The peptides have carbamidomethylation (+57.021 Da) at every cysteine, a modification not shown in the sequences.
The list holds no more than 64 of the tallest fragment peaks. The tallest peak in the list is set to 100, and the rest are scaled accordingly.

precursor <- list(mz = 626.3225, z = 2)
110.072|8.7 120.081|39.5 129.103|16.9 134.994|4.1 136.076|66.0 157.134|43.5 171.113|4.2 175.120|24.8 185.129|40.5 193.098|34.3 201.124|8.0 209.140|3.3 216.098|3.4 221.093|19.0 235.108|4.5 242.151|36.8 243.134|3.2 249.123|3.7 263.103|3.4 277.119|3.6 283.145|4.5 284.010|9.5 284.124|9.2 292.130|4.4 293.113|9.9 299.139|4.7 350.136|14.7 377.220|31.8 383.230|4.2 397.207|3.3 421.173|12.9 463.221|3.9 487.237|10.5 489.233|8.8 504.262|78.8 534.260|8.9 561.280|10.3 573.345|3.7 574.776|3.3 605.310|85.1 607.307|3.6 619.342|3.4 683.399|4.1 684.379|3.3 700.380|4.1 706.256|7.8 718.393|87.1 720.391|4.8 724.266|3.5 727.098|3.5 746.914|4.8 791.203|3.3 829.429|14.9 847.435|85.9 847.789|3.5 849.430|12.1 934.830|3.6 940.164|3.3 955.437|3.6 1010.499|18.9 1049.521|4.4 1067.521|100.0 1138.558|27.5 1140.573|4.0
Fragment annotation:
- 175.120: y1
- 504.262: y4
- 605.310: y5
- 718.393: y6
- 847.435: y7
- 1010.499: y8
- 1067.521: y9
- 1138.558: y10
- 185.129: b2
- 242.151: b3
- 534.260: b5
- 487.237: y4-NH3
- 700.380: y6-H2O
- 829.429: y7-H2O
- 157.134: a2
- 193.098: int(GY-CO)
- 221.093: int(GY)
- 243.134: int(EL)
- 292.130: int(AGY)
- 293.113: int(YE)
- 350.136: int(GYE)
- 421.173: int(AGYE)
- 463.221: int(GYEL)
- 136.076: immonium Y
Rank 1: LAGYELTPTMR - 99%
PTMs: none
Theoretical neutral mass: 1250.6329 Da
Mass error: -2.0 ppm
Share of listed intensity explained: 75%
Residues the ladder does not order: P8-M10

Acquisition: The sample under study is from Homo sapiens. The method of fragmentation was HCD.